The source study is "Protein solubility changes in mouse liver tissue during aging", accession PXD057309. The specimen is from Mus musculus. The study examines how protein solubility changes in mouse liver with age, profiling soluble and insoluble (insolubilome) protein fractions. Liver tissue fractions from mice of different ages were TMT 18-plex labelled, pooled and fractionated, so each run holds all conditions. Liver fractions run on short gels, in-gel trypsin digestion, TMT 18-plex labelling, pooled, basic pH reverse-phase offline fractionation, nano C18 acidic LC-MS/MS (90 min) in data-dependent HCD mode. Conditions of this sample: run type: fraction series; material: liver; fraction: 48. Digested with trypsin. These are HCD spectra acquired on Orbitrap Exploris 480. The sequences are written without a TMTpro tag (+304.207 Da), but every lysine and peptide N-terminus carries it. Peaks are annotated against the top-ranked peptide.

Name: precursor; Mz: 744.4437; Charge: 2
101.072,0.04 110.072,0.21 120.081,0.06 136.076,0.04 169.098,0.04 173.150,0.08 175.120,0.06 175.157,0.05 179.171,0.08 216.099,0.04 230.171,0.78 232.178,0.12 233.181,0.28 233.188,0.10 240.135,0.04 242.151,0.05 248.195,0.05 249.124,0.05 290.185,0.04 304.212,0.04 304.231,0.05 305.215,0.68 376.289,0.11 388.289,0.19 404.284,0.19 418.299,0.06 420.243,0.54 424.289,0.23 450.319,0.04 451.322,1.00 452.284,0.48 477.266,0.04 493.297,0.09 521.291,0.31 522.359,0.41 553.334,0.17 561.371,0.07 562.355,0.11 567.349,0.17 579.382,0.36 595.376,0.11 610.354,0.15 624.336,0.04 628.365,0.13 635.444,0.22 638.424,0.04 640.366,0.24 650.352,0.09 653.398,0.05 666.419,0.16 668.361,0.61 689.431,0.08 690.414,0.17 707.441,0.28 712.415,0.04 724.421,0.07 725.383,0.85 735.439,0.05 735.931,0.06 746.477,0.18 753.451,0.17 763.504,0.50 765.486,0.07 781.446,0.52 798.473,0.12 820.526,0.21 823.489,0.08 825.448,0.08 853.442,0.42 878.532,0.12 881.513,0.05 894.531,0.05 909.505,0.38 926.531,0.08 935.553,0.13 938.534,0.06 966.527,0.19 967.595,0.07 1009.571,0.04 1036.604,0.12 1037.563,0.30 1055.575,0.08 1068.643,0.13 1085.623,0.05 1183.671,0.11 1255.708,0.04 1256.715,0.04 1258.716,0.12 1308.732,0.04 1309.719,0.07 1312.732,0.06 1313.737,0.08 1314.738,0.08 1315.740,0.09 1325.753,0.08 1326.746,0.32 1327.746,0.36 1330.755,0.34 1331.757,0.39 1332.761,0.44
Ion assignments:
451.322: y1+
579.382: y2+
707.441: y3+
820.526: y4+
967.595: y5+
1068.643: y6+
420.243: b1+
521.291: b2+
668.361: b3+
781.446: b4+
909.505: b5+
1037.563: b6+
561.371: y2-H2O+
562.355: y2-NH3+
689.431: y3-H2O+
690.414: y3-NH3+
650.352: b3-H2O+
493.297: a2+
640.366: a3+
753.451: a4+
881.513: a5+
1009.571: a6+
735.439: prec-H2O++
735.931: prec-NH3++
101.072: immonium Q
120.081: immonium F
305.215: cleaved tag
What it could be:
  DTFLQQK [99%]
Formula: C55[13C]14H112N12[15N]4O19 | Precursor mass error: +5.9 ppm | Backbone bonds with an ion: 6 of 6 | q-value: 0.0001 | From protein: WASH complex subunit 4 (Washc4, Q3UMB9) | Position in protein: 388-394 | Species: Mus musculus | Order not fixed by the main ion series: none